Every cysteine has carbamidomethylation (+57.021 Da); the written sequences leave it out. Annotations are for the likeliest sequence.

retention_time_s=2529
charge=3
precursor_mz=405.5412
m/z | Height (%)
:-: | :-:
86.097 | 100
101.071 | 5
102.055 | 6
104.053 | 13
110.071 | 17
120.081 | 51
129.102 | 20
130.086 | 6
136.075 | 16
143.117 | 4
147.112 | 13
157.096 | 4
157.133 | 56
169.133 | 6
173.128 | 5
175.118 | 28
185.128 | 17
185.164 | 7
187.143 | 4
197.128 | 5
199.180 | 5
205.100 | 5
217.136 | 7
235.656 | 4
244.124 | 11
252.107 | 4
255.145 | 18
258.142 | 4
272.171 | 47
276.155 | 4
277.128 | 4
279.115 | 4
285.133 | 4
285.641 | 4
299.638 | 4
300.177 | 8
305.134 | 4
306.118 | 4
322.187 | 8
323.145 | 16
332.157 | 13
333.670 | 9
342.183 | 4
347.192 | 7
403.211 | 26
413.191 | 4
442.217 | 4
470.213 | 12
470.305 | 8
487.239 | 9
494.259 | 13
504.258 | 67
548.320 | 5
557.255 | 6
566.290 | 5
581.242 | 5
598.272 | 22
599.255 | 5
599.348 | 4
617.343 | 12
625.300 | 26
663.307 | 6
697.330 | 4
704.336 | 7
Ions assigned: 86.097 = L/I immonium; 504.258 = y(4); 120.081 = F immonium; 272.171 = y(2); 175.118 = y(1); 403.211 = y(3); 598.272 = b(5); 255.145 = y(2)-NH3; 110.071 = H immonium; 323.145 = b(3); 104.053 = M immonium; 470.213 = b(4); 617.343 = y(5); 581.242 = b(5)-NH3; 101.071 = Q immonium; 252.107 = int(NH); 306.118 = b(3)-NH3; 299.638 = b(5)++; 305.134 = b(3)-H2O; 413.191 = int(HFQ); 285.133 = int(HF); 442.217 = a(4)
Possible identities:
1) ANHFQITMPR, 0.99
Mods: none
Chemical formula: C53H83N17O14S
Calculated monoisotopic mass: 1213.6026 Da
Stretches of unproven order: A1-H3

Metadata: Sample organism: Nasonia vitripennis. Tissues crushed in liquid nitrogen, lysed in PBS with 0.1% SDS and protease inhibitors; 15 µg short-run SDS-PAGE, single band in-gel reduced, alkylated, trypsin-digested; label-free nanoLC-MS/MS on Q Exactive HF. Proteolysis was carried out with trypsin. MS instrument: Q Exactive HF.